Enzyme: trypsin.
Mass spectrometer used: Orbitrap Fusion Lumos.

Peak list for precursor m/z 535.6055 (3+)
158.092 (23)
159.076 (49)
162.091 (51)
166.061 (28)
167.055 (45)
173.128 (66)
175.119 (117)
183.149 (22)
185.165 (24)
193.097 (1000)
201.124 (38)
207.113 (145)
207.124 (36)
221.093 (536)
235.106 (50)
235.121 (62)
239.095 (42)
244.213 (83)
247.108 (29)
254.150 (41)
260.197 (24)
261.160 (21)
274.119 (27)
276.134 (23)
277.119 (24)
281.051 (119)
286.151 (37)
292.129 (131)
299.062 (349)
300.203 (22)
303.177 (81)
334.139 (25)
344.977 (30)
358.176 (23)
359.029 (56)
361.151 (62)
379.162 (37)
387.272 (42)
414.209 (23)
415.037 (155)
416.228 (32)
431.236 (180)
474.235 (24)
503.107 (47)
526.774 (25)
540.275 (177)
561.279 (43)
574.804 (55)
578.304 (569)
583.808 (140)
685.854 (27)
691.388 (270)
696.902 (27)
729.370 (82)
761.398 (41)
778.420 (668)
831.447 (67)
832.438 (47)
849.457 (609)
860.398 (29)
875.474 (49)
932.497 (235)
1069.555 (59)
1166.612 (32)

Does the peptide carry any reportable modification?
Yes, specifically carbamidomethylation on C10.

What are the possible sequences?
FSGFPHGGAC(cam)TVVLR, confident, 99%

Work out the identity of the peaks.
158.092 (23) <y1-17>
159.076 (49) <?>
162.091 (51) <?>
166.061 (28) <?>
167.055 (45) <?>
173.128 (66) <?>
175.119 (117) <y1>
183.149 (22) <?>
185.165 (24) <?>
193.097 (1000) <?>
201.124 (38) <?>
207.113 (145) <a2>
207.124 (36) <?>
221.093 (536) <?>
235.106 (50) <b2>
235.121 (62) <?>
239.095 (42) <?>
244.213 (83) <?>
247.108 (29) <?>
254.150 (41) <?>
260.197 (24) <?>
261.160 (21) <?>
274.119 (27) <b3-18>
276.134 (23) <?>
277.119 (24) <?>
281.051 (119) <?>
286.151 (37) <?>
292.129 (131) <b3>
299.062 (349) <?>
300.203 (22) <?>
303.177 (81) <?>
334.139 (25) <?>
344.977 (30) <?>
358.176 (23) <?>
359.029 (56) <?>
361.151 (62) <?>
379.162 (37) <?>
387.272 (42) <y3>
414.209 (23) <?>
415.037 (155) <?>
416.228 (32) <?>
431.236 (180) <?>
474.235 (24) <?>
503.107 (47) <?>
526.774 (25) <y10-17^2>
540.275 (177) <?>
561.279 (43) <?>
574.804 (55) <y11-18^2>
578.304 (569) <?>
583.808 (140) <y11^2>
685.854 (27) <y13^2>
691.388 (270) <?>
696.902 (27) <?>
729.370 (82) <y14^2>
761.398 (41) <?>
778.420 (668) <?>
831.447 (67) <?>
832.438 (47) <?>
849.457 (609) <?>
860.398 (29) <?>
875.474 (49) <y8>
932.497 (235) <y9>
1069.555 (59) <y10>
1166.612 (32) <y11>
Likely interfering peptide: GYASLFQQR/2 at m/z 535.28, with 221.093 -> b2; 303.177 -> y2; 379.162 -> b4; 431.236 -> y3; 578.304 -> y4; 691.388 -> y5; 778.420 -> y6; 849.457 -> y7